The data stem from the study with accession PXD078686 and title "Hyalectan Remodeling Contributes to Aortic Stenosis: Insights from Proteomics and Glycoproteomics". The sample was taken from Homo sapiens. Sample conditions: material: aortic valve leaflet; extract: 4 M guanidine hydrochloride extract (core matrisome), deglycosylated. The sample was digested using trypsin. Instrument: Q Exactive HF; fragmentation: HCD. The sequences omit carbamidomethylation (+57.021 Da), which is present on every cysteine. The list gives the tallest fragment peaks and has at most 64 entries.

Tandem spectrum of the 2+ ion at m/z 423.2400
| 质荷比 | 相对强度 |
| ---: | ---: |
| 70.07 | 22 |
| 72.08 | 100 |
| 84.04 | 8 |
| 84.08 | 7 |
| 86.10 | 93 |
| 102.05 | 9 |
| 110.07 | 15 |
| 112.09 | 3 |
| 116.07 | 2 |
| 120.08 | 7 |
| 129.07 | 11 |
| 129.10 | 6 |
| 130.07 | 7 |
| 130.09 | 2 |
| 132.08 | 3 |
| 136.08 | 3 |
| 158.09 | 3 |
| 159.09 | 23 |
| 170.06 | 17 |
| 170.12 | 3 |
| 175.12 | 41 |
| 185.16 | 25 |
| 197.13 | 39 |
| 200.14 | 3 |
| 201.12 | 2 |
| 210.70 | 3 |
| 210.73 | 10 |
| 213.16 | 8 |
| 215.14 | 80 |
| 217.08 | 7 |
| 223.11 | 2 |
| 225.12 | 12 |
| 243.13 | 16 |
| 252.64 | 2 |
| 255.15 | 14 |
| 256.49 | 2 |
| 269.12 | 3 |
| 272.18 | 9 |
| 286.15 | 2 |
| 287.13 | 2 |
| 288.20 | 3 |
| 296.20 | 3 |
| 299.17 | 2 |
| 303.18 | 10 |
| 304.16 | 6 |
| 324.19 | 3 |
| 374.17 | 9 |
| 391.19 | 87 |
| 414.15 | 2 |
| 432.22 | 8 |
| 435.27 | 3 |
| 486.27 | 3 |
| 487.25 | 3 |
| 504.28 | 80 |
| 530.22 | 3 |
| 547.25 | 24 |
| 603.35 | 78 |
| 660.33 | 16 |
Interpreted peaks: [(72.08, "imm V"), (84.04, "imm E-H2O"), (86.10, "imm L/I"), (102.05, "a1"), (112.09, "imm R-NH3"), (158.09, "y1-NH3"), (175.12, "y1"), (185.16, "internal IV-CO"), (201.12, "internal IS"), (213.16, "internal IV"), (215.14, "a2"), (217.08, "internal SE"), (225.12, "b2-H2O"), (243.13, "b2"), (252.64, "y4++"), (286.15, "y2-H2O"), (287.13, "y2-NH3"), (304.16, "y2"), (324.19, "b3-H2O"), (374.17, "y3-NH3"), (391.19, "y3"), (486.27, "y4-H2O"), (487.25, "y4-NH3"), (504.28, "y4"), (603.35, "y5")]
Plausible peptides: {"EIVISER": "99%"}
Backbone bonds with an ion: 5 of 6; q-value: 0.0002; Source protein: Versican core protein (VCAN, P13611); Order not shown by the fragments: E1-I2